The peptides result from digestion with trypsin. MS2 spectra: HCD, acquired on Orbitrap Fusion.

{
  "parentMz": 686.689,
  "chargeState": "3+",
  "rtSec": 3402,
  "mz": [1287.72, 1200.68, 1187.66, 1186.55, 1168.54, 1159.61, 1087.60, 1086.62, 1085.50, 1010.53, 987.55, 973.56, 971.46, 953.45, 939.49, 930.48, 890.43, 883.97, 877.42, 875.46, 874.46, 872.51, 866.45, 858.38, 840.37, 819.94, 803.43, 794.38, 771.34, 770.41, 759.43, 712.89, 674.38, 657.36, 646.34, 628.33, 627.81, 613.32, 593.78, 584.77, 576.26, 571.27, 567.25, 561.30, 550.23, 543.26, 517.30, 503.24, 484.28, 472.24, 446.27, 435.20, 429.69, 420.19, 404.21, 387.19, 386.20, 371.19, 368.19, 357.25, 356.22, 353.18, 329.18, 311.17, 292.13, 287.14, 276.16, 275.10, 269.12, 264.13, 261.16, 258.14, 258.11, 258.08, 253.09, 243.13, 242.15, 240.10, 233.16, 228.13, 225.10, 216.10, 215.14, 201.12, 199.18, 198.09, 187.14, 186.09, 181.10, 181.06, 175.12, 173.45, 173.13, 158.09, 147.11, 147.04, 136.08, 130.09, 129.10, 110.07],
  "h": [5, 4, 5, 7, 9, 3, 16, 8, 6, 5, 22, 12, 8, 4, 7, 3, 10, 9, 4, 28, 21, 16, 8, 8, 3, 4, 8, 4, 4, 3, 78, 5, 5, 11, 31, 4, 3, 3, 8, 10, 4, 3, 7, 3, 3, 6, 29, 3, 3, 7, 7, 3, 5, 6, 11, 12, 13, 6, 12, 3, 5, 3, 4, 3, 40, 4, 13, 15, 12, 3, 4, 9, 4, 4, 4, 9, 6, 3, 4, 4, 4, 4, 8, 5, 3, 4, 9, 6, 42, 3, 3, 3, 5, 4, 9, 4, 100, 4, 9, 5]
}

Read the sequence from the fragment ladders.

The 3+ precursor ion, m/z 686.689, has neutral mass 2057.045 Da.

From the C-terminus, the y series, with water plus one proton (19.018) as its origin:
y1 147.11: +128.09 = K
y2 276.16: +129.05 = E
y3 404.21: +128.05 = Q
y4 517.30: +113.09 = L/I
y5 646.34: +129.04 = E
y6 759.43: +113.09 = L/I
y7 872.51: +113.08 = L/I
y8 973.56: +101.05 = T
y9 1087.60: +114.04 = N
y10 1200.68: +113.08 = L/I
y11 1287.72: +87.04 = S
From the end of the y ladder to the whole peptide (MH+): 770.33 = an unresolved gap

In the b series, reading runs from the N-terminus and begins at a proton (1.007):
b2 292.13: +291.12 = a gap that could be Q + Y
b3 420.19: +128.06 = Q
b? 771.34: +351.15 = an unresolved gap
b? 858.38: +87.04 = S
b? 971.46: +113.08 = L/I
b? 1085.50: +114.04 = N
b? 1186.55: +101.05 = T

Combined: [gap 291.12]Q[gap 351.15]SLNTLLELQEK. These steps give only the mass of each gap. L = Leu or Ile.

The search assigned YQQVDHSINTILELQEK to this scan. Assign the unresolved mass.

- YQ: calculated 291.122, observed 291.12
- VDH: calculated 351.154, observed 351.15
Calculated mass 2057.043 Da; observed 2057.045 Da.

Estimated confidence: 99%
Ion assignments:
m/z 147.11: y1
m/z 276.16: y2
m/z 404.21: y3
m/z 517.30: y4
m/z 646.34: y5
m/z 759.43: y6
m/z 872.51: y7
m/z 973.56: y8
m/z 1087.60: y9
m/z 1200.68: y10
m/z 1287.72: y11
m/z 712.89: y12^2+
m/z 770.41: y13^2+
m/z 819.94: y14^2+
m/z 883.97: y15^2+
m/z 292.13: b2
m/z 420.19: b3
m/z 771.34: b6
m/z 858.38: b7
m/z 429.69: b7^2+
m/z 971.46: b8
m/z 1085.50: b9
m/z 543.26: b9^2+
m/z 1186.55: b10
m/z 593.78: b10^2+
m/z 129.10: y1-H2O
m/z 130.09: y1-NH3
m/z 258.14: y2-H2O
m/z 386.20: y3-H2O
m/z 387.19: y3-NH3
m/z 628.33: y5-H2O
m/z 875.46: y15-NH3^2+
m/z 939.49: y16-NH3^2+
m/z 275.10: b2-NH3
m/z 840.37: b7-H2O
m/z 953.45: b8-H2O
m/z 1168.54: b10-H2O
m/z 584.77: b10-H2O^2+
m/z 264.13: a2
m/z 173.13: int. SI-CO
m/z 187.14: int. TI-CO
m/z 198.09: int. NT-H2O
m/z 201.12: int. SI
m/z 215.14: int. TI
m/z 216.10: int. NT
m/z 225.10: int. HS
m/z 228.13: int. QV
m/z 240.10: int. QE-H2O
m/z 242.15: int. LQ
m/z 243.13: int. LE
m/z 253.09: int. DH
m/z 258.11: int. QE
m/z 311.17: int. INT-H2O
m/z 329.18: int. INT
m/z 353.18: int. ELQ-H2O
m/z 356.22: int. ILE
m/z 371.19: int. ELQ
m/z 484.28: int. LELQ
m/z 110.07: imm. H
m/z 136.08: imm. Y